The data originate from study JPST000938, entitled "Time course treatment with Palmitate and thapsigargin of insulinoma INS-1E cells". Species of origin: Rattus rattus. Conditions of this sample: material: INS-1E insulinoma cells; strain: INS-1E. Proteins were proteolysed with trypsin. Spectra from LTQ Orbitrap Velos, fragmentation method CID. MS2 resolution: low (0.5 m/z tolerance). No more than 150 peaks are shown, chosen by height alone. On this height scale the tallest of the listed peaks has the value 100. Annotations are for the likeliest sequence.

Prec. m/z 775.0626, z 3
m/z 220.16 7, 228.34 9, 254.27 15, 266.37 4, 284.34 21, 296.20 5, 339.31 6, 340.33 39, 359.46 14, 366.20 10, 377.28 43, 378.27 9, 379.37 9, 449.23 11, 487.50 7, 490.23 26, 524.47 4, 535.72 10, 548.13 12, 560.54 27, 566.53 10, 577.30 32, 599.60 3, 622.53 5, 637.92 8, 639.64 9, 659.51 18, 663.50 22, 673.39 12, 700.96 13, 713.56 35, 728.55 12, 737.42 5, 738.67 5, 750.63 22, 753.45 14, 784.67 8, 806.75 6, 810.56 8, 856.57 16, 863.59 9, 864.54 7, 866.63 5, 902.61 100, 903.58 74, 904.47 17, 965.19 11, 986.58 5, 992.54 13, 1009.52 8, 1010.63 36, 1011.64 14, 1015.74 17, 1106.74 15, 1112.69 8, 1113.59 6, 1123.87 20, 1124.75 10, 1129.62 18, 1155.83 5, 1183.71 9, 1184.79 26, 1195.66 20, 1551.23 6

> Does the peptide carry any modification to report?
Yes, the peptide has an iTRAQ 8-plex tag on the N-terminus.

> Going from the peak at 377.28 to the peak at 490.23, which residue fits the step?
A difference of 112.95 is observed; it matches leucine or isoleucine (L/I), residue mass 113.08.

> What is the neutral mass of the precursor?
Neutral mass: 2322.166 Da; formula: (m/z − 1.00728) × 3.

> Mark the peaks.
377.28 y(3), 490.23 y(4), 577.30 y(5), 902.61 y(8), 1015.74 y(9), 1129.62 y(10), 863.59 b(6), 1010.63 b(7), 1123.87 b(8), 659.51 y(6)-NH3, 1112.69 y(10)-NH3, 1183.71 y(11)-NH3, 750.63 y(14)-H2O++, 992.54 b(7)-H2O, 965.19 b(16)-H2O++, 378.27 y(3) M+1, 903.58 y(8) M+1, 1011.64 b(7) M+1, 1113.59 y(10)-NH3 M+1, 1124.75 b(8) M+1

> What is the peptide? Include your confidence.
1. [iTRAQ8plex]-DEEAGGFIANLEPVSLSDR | confident

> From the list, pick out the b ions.
b6, b7 and b8.

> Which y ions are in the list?
y3, y4, y5, y8, y9 and y10.

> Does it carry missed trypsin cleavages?
It has none.